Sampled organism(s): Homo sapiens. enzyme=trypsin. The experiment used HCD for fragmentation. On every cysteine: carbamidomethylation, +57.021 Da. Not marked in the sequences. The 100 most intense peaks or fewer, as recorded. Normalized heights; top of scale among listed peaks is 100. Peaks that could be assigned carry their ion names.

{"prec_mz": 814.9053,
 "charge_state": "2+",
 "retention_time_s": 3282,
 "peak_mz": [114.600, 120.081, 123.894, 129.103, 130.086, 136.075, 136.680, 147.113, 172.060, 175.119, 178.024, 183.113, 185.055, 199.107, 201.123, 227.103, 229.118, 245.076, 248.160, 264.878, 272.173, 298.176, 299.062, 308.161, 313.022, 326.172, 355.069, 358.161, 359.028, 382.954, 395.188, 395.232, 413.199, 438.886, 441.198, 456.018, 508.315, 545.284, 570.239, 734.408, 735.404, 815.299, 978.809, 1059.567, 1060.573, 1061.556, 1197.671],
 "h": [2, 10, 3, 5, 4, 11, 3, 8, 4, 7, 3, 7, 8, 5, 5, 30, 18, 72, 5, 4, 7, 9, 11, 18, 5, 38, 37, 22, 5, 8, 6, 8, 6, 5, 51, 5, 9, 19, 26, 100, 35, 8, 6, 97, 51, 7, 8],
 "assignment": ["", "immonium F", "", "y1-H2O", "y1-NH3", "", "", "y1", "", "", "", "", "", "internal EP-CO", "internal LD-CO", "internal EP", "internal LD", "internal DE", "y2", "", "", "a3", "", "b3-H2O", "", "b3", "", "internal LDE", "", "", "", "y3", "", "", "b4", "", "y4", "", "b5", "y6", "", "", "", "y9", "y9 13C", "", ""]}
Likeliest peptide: (pyro)-QTLDEPEVPEIFTK 99%
Mods: cyclisation to pyroglutamate on the N-terminus
Chemical formula: C74H113N15O26
Calculated mass: 1627.7981 Da
Precursor error: -1.3 ppm
Explained intensity: 72%
Backbone bonds with an ion: 8 of 13
Residues whose order the peaks leave open: Q1-L3, P6-V8, P9-E10